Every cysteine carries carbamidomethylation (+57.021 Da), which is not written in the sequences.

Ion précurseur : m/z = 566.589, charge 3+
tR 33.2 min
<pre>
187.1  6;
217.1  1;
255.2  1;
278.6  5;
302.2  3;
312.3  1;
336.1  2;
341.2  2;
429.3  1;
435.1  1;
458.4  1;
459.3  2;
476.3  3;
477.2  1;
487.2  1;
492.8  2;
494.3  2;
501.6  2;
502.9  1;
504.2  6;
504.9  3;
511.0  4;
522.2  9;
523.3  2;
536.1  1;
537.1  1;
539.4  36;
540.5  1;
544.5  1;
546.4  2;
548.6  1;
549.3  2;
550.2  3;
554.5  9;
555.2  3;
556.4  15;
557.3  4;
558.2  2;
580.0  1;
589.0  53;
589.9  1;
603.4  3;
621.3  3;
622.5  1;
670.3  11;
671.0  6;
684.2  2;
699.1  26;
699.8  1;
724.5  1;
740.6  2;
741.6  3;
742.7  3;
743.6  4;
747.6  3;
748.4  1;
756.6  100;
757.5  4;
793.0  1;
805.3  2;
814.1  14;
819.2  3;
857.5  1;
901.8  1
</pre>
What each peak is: 459.3 -> y3; 556.4 -> y4; 511.0 -> y8++; 539.4 -> y9++; 589.0 -> y10++; 670.3 -> y11++; 699.1 -> y12++; 756.6 -> y13++; 814.1 -> y14++; 187.1 -> b2; 302.2 -> b3; 522.2 -> b5; 621.3 -> b6; 504.2 -> b5-H2O; 603.4 -> b6-H2O; 523.3 -> b5 isotope; 557.3 -> y4 isotope; 622.5 -> b6 isotope
Peptide: ADDGYVGYDSVPFHR
Conf.: 0.99
Molecular formula: C76H104N20O25 | Intensity explained: 75% | Bond coverage: 9 of 14 | Residues the ladder does not order: Y8-V11, F13-R15

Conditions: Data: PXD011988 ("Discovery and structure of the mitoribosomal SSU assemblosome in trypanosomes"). Species sampled: Trypanosoma brucei brucei TREU927. Sample details: strain: TREU927; material: affinity-purified mitoribosomal small subunit assembly intermediate. Protein cleavage by trypsin. The instrument in this experiment was LTQ Orbitrap Elite. Fragment tolerance: 0.5 m/z.